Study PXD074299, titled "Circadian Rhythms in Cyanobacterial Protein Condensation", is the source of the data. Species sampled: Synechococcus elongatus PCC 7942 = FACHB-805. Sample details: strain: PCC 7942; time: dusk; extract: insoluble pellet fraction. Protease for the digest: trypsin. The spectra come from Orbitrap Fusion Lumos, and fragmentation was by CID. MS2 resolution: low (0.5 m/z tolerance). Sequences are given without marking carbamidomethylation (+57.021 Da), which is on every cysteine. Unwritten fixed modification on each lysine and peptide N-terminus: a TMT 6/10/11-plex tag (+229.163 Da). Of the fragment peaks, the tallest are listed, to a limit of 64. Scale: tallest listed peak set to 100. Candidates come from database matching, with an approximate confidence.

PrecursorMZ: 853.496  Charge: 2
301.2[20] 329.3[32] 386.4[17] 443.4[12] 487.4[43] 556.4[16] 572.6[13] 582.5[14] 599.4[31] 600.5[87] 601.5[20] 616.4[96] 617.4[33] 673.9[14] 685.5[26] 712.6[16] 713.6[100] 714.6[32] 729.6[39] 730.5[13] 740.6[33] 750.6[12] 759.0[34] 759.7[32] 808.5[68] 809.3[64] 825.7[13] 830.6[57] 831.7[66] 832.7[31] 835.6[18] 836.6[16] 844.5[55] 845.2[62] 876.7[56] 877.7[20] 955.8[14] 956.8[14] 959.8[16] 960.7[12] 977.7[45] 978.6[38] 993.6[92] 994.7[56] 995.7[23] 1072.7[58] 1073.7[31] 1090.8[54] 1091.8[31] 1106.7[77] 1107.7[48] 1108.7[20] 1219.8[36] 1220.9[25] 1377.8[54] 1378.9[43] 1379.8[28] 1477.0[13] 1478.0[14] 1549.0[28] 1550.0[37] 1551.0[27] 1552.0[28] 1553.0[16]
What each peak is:
y5: 616.4
y6: 729.6
y7: 830.6
y8: 993.6
y9: 1106.7
y10: 1219.8
y12: 1377.8
b1: 329.3
b2: 386.4
b3: 487.4
b4: 600.5
b5: 713.6
b6: 876.7
b7: 977.7
b8: 1090.8
b4-H2O: 582.5
b7-H2O: 959.8
b8-H2O: 1072.7
a1: 301.2
a4: 572.6
a5: 685.5
precursor-H2O 2+: 844.5
b4 iso1: 601.5
y5 iso1: 617.4
b5 iso1: 714.6
y6 iso1: 730.5
b6 iso1: 877.7
b7-H2O iso1: 960.7
y8 iso1: 994.7
b8-H2O iso1: 1073.7
b8 iso1: 1091.8
y9 iso1: 1107.7
y10 iso1: 1220.9
y12 iso1: 1378.9
Putative peptide: VGTLLYTLPACLR - 0.99
Modified residues: only the fixed ones; Calculated mass: 1704.9800 Da; Share of listed intensity explained: 63%